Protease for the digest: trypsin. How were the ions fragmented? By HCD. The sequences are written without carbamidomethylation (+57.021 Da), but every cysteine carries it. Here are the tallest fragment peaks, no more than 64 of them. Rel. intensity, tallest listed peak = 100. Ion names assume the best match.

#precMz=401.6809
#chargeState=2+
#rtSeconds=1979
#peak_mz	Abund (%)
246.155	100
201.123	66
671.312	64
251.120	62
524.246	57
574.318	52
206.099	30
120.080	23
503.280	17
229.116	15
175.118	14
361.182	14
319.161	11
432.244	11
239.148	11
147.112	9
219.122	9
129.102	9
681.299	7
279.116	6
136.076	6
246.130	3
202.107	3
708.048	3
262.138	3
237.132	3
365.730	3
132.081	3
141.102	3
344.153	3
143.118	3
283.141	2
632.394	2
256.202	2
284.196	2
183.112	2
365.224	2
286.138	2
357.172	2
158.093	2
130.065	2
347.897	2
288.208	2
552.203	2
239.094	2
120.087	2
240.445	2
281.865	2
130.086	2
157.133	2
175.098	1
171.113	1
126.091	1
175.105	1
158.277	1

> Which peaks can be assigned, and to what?
120.080: immonium F, 136.076: immonium Y, 158.093: y1-NH3, 175.118: y1, 246.155: y2, 251.120: a2, 279.116: b2, 344.153: y3-NH3, 361.182: y3, 524.246: y4, 671.312: y5

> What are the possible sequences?
MFYDAR
How sure: 99%
Also possible: none found

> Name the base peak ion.
For m/z 246.155, the assignment is y2: the last 2 residues (AR), charge 1+.

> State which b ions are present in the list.
b2.

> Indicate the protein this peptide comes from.
ER membrane protein complex subunit 1 (EMC1, Q8N766), residues 505 to 510.

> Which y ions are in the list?
y1, y2, y3, y4 and y5.